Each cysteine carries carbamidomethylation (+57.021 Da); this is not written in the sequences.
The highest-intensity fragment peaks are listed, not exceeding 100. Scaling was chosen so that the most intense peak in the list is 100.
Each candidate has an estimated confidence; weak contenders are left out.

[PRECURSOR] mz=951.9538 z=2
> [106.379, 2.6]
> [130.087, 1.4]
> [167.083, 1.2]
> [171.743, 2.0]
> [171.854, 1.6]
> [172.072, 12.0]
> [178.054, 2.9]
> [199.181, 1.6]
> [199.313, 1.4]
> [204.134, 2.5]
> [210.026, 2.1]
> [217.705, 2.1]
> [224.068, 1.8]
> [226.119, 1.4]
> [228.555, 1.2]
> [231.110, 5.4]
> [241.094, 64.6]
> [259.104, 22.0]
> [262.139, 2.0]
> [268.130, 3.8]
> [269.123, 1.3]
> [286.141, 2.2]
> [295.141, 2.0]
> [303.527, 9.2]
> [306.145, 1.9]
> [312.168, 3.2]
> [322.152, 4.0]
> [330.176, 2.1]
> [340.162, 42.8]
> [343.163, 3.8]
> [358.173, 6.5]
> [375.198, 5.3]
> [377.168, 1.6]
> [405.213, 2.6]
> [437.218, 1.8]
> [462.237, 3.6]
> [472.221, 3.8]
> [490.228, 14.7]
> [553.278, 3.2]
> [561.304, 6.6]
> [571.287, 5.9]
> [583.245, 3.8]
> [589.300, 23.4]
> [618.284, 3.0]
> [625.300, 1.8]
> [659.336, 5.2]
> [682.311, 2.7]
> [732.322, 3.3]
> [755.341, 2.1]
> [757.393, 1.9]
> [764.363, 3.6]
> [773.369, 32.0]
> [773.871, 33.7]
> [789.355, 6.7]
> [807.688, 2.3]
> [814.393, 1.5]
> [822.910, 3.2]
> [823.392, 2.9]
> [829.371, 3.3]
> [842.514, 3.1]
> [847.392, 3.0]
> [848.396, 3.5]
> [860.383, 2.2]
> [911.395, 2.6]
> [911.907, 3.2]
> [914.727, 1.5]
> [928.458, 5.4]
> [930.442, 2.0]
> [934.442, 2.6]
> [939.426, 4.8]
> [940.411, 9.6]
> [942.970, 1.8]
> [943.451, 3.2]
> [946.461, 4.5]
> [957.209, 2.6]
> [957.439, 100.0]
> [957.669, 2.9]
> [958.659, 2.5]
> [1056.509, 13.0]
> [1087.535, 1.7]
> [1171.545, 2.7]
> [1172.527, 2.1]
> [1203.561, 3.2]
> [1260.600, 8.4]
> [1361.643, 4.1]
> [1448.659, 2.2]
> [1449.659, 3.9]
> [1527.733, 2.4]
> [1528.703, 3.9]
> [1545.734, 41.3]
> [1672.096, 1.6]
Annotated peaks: 957.439 [y10]; 241.094 [b3-H2O]; 340.162 [b4-H2O]; 1545.734 [y16]; 773.871 [y16²⁺ 13C]; 773.369 [y16²⁺]; 589.300 [internal PSTGFV]; 259.104 [b3]; 490.228 [y5]; 1056.509 [y11]; 172.072 [b2]; 940.411 [y10-NH3]; 1260.600 [y13]; 789.355 [y8]; 358.173 [b4]; 231.110 [a3]; 928.458 [b10-H2O]; 375.198 [y4]; 939.426 [y10-H2O]; 946.461 [b10]; 1361.643 [y14]; 1528.703 [b16]; 343.163 [internal PSTG]; 472.221 [y5-H2O]; 268.130 [internal PST-H2O]; 583.245 [internal PAGNQD]; 764.363 [y16-H2O²⁺]; 732.322 [y7]; 822.910 [y17²⁺]; 1203.561 [y12]; 618.284 [y6]; 847.392 [b9]; 682.311 [b8-H2O]; 405.213 [internal TGFV]; 204.134 [y2]; 1527.733 [y16-H2O]; 860.383 [y9]; 1448.659 [y15]; 286.141 [internal PST]; 330.176 [a4]; 306.145 [internal TGF]; 437.218 [b5-H2O]; 625.300 [b7-H2O]; 814.393 [y17-NH3²⁺]; 130.087 [y1-NH3]; 226.119 [internal PAG]
Plausible peptides:
* NGSVPSTGFVPAGNQDGNGK - secure
Modified residues: none | Formula: C79H123N25O30 | Backbone bonds with an ion: 16 of 19 | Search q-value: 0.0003 | Protein: Peptide ABC transporter substrate-binding protein (KB449_21935, A0ABT6TL90) | Location: 355-374 | Order not fixed by the main ion series: N1-G2, G17-N18, G19-K20

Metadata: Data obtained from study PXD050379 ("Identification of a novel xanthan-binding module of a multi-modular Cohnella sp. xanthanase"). The biological material was derived from Cohnella sp. Recorded for this sample: strain: 56 VKM B-36720; genome: JAZDQE000000000; material: culture supernatant (secretome); extract: in-gel tryptic digest. Protease used: trypsin. Acquisition: HCD on Q Exactive HF.